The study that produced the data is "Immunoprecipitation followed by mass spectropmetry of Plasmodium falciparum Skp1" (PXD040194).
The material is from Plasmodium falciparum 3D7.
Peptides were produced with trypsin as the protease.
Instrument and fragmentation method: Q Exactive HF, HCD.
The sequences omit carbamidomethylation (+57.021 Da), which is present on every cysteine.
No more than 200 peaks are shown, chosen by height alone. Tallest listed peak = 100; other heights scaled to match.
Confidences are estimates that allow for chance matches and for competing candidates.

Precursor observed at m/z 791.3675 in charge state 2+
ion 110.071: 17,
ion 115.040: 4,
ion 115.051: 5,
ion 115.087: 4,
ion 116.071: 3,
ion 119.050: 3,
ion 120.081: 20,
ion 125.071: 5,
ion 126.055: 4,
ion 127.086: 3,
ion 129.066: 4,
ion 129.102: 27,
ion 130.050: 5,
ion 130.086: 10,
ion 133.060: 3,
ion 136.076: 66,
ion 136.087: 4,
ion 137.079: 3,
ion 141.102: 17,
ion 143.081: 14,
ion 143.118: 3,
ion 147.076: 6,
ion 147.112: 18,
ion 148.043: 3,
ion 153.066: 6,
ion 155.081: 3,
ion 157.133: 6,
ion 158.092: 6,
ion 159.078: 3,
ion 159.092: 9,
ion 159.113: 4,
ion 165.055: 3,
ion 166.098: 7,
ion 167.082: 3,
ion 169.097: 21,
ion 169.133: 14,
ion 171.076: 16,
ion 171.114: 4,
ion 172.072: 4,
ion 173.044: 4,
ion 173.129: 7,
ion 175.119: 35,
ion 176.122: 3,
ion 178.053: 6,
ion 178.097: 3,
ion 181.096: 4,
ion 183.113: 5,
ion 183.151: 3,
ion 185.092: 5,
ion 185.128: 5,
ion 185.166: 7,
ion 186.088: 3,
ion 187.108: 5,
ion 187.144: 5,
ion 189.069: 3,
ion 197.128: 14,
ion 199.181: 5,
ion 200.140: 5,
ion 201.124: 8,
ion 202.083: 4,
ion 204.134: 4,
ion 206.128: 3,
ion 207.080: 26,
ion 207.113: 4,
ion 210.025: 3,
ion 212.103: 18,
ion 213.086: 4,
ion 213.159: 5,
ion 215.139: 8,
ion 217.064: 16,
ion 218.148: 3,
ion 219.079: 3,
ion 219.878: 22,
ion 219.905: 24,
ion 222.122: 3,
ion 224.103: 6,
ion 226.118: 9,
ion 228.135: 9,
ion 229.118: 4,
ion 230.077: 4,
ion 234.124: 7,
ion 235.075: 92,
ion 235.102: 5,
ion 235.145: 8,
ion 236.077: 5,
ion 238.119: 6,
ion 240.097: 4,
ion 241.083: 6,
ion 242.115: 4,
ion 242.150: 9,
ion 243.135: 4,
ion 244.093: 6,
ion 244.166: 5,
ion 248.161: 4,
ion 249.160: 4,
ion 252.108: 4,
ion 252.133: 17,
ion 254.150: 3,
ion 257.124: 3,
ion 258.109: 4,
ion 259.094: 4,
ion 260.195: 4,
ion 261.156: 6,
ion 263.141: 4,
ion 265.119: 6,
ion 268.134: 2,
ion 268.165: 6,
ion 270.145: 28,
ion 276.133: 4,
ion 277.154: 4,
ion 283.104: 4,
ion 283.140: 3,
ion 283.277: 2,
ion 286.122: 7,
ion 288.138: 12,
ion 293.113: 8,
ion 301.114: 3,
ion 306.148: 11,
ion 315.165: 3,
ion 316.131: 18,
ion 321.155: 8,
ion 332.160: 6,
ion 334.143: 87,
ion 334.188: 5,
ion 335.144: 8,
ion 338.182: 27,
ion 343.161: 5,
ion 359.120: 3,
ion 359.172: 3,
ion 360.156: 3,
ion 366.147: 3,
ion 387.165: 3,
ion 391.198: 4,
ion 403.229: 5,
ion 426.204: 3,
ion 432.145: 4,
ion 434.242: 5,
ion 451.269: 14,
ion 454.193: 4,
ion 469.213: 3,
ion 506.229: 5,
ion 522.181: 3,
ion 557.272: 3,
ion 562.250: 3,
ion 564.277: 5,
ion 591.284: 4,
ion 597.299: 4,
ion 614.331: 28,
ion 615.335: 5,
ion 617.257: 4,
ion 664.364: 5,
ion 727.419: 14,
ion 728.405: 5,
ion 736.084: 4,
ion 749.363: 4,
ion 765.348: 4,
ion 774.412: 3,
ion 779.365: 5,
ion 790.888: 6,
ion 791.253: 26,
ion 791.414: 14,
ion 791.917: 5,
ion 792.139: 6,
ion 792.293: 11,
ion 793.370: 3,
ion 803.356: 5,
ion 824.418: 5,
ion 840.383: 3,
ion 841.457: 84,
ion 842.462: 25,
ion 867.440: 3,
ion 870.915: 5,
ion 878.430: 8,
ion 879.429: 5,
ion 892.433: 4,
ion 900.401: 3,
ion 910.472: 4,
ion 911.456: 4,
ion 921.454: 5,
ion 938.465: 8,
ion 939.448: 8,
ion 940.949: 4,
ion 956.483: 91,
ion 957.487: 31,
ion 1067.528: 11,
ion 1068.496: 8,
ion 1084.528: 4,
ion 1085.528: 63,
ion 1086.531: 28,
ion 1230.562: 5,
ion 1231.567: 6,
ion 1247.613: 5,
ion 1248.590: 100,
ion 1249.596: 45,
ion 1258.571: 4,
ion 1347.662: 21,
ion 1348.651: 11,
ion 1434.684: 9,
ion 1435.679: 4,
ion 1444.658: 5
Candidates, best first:
1. M[Oxidation]SVYEN[Deamidated]NIYIYR (95%)
Mods: oxidation on M1 and deamidation on N6
Chemical formula: C71H104N16O23S
Error: +1.5 ppm
Intensity explained: 57%
Cleavages seen: 11 of 11
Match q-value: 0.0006
Observed mass: 1580.720 Da
Order not fixed by the main ion series: none
Ion assignments: 175.119 [y1], 338.182 [y2], 451.269 [y3], 614.331 [y4], 727.419 [y5], 841.457 [y6], 956.483 [y7], 1085.528 [y8], 1248.590 [y9], 1347.662 [y10], 1434.684 [y11], 235.075 [b2], 334.143 [b3], 158.092 [y1-NH3], 321.155 [y2-NH3], 434.242 [y3-NH3], 597.299 [y4-NH3], 939.448 [y7-NH3], 1068.496 [y8-NH3], 1231.567 [y9-NH3], 171.076 [b2-CH4SO], 217.064 [b2-H2O], 270.145 [b3-CH4SO], 316.131 [b3-H2O], 562.250 [b5-CH4SO], 207.080 [a2], 306.148 [a3], 159.113 [int(SV-CO)], 169.097 [int(SV-H2O)], 187.108 [int(SV)], 200.140 [int(NI-CO)], 202.083 [int(N[Deamidated]N-CO)], 228.135 [int(NI)], 230.077 [int(N[Deamidated]N)], 235.145 [int(VY-CO)], 249.160 [int(IY-CO)], 263.141 [int(VY)], 265.119 [int(YE-CO)], 277.154 [int(IY)], 293.113 [int(YE)], 343.161 [int(N[Deamidated]NI)], 359.120 [int(EN[Deamidated]N)], 391.198 [int(NIY)], 506.229 [int(N[Deamidated]NIY)], 522.181 [int(YEN[Deamidated]N)], 136.076 [Imm-Y], 137.079 [Imm-Y isotope], 176.122 [y1 isotope], 236.077 [b2 isotope], 335.144 [b3 isotope], 615.335 [y4 isotope], 842.462 [y6 isotope], 957.487 [y7 isotope], 1086.531 [y8 isotope], 1249.596 [y9 isotope], 1435.679 [y11 isotope]